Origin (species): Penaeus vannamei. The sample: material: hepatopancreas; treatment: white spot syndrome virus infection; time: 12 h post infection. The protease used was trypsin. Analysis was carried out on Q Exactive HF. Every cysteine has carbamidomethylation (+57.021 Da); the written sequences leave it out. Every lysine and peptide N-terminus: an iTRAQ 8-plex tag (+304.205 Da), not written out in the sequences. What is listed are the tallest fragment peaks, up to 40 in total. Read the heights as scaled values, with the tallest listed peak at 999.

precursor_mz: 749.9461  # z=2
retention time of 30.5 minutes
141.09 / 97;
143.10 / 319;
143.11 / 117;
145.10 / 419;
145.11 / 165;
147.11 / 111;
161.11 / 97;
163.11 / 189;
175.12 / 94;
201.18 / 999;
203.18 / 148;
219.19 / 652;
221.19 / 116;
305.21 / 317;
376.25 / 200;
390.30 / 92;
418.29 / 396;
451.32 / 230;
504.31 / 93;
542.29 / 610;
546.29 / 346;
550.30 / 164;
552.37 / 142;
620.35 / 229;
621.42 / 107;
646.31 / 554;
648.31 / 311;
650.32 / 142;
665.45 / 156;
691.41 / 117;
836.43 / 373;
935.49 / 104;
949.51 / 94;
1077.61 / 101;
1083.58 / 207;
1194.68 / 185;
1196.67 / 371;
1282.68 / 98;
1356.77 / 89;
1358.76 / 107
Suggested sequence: AGATCIGIK
Estimated confidence: probable, 90%
Next best: -
Modifications: only the fixed ones
Monoisotopic mass: 1497.8799 Da
Mass error: -1.5 ppm
Share of listed intensity explained: 11%
Cleavages seen: 5 of 8
Observed mass: 1497.878 Da
Peaks accounted for: whole tag 305.21; y1+ 451.32; b1+ 376.25; y3+ 621.42; b7+ 935.49; b3+ 504.31